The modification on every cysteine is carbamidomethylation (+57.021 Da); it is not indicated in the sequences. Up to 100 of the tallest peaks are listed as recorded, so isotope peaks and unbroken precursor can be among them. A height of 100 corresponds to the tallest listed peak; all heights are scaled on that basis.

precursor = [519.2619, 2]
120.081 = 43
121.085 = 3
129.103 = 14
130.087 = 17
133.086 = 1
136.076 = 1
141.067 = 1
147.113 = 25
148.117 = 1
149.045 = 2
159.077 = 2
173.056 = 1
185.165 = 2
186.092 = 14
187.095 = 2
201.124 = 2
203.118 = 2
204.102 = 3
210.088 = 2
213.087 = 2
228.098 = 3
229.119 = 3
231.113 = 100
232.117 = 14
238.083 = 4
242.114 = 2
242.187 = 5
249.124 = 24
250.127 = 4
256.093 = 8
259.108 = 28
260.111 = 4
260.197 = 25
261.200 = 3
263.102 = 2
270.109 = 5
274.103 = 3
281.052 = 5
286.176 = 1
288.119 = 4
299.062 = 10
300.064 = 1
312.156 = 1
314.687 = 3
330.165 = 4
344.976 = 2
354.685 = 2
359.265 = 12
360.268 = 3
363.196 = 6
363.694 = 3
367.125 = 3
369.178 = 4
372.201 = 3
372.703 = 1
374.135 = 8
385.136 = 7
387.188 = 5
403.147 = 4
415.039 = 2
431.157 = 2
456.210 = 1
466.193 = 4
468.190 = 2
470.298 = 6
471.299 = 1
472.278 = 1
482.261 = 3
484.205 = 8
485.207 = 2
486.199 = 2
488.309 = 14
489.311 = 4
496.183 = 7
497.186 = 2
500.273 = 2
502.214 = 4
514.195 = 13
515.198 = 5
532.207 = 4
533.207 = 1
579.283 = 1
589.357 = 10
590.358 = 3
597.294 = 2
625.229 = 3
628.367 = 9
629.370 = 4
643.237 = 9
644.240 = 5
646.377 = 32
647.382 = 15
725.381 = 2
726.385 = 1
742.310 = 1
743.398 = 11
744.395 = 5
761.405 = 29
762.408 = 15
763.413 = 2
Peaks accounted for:
m/z 120.081: imm. F
m/z 121.085: imm. F+i
m/z 129.103: y1-H2O
m/z 130.087: y1-NH3
m/z 141.067: internal GT-H2O
m/z 147.113: y1
m/z 148.117: y1+i
m/z 159.077: internal GT
m/z 173.056: internal DG
m/z 201.124: internal EV-CO
m/z 229.119: internal EV
m/z 242.187: y2-H2O
m/z 249.124: a2
m/z 250.127: a2+i
m/z 256.093: internal DGT-H2O
m/z 259.108: b2-H2O
m/z 260.111: b2-H2O+i
m/z 260.197: y2
m/z 261.200: y2+i
m/z 263.102: internal FD
m/z 270.109: internal GTE-H2O
m/z 274.103: internal DGT
m/z 286.176: y5-H2O^2
m/z 288.119: internal GTE
m/z 312.156: internal TEV-H2O
m/z 314.687: y6-H2O^2
m/z 330.165: internal TEV
m/z 359.265: y3
m/z 360.268: y3+i
m/z 372.201: y7-H2O^2
m/z 372.703: y7-H2O^2+i
m/z 374.135: b3-H2O
m/z 387.188: internal GTEV
m/z 403.147: internal DGTE
m/z 431.157: b4-H2O
m/z 470.298: y4-H2O
m/z 471.299: y4-H2O+i
m/z 488.309: y4
m/z 489.311: y4+i
m/z 532.207: b5-H2O
m/z 533.207: b5-H2O+i
m/z 589.357: y5
m/z 590.358: y5+i
m/z 628.367: y6-H2O
m/z 629.370: y6-H2O+i
m/z 646.377: y6
m/z 647.382: y6+i
m/z 743.398: y7-H2O
m/z 744.395: y7-H2O+i
m/z 761.405: y7
m/z 762.408: y7+i
m/z 763.413: y7+2i
Best candidate: EFDGTEVLK (prob. 99%)
Share of listed intensity explained: 61%
Backbone bonds with an ion: 7 of 8
From protein: Intraflagellar transport protein 81 homolog (IFT81, Q8WYA0)
Location: 385-393
Taxon: Homo sapiens
Precursor neutral mass: 1036.509 Da

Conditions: The material is from Homo sapiens. The proteins underwent trypsin digestion. The spectra were recorded with HCD fragmentation.